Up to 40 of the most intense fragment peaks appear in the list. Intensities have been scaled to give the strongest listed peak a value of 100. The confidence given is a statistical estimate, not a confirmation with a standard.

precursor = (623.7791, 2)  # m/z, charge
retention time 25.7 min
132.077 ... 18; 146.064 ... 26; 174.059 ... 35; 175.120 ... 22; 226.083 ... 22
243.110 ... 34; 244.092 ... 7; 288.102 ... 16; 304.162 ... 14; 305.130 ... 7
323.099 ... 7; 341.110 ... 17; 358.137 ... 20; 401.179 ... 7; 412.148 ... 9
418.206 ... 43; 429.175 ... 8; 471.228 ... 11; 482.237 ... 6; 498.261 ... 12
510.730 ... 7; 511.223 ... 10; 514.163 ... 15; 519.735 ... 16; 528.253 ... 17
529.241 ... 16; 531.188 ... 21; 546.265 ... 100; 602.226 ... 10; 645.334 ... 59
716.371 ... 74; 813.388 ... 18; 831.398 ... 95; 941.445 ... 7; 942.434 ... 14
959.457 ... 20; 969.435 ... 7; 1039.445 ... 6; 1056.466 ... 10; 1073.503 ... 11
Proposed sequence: [+42.0106]-MNQDAVQNER
Estimated probability: 0.99
Modifications: acetylation on the N-terminus; Molecular formula: C48H79N17O20S; Error: +2.3 ppm; Bonds covered: 9 of 9; Protein: Photoreceptor-specific nuclear receptor (NR2E3, Q9Y5X4); Organism: Homo sapiens; Precursor neutral mass: 1245.544 Da; Residues whose order the peaks leave open: none
Annotation:
  146.064 a1
  174.059 b1
  175.120 y1
  243.110 int(NQ)
  244.092 int(QD)
  288.102 b2
  304.162 y2
  358.137 int(NQD)
  401.179 y3-NH3
  418.206 y3
  429.175 int(NQDA)
  471.228 y8-H2O++
  514.163 b4-NH3
  528.253 y4-H2O
  529.241 y4-NH3
  531.188 b4
  546.265 y4
  602.226 b5
  645.334 y5
  716.371 y6
  813.388 y7-H2O
  831.398 y7
  941.445 y8-H2O
  942.434 y8-NH3
  959.457 y8
  1056.466 y9-NH3
  1073.503 y9

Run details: Organism(s): Homo sapiens. Ion dissociation was performed by HCD.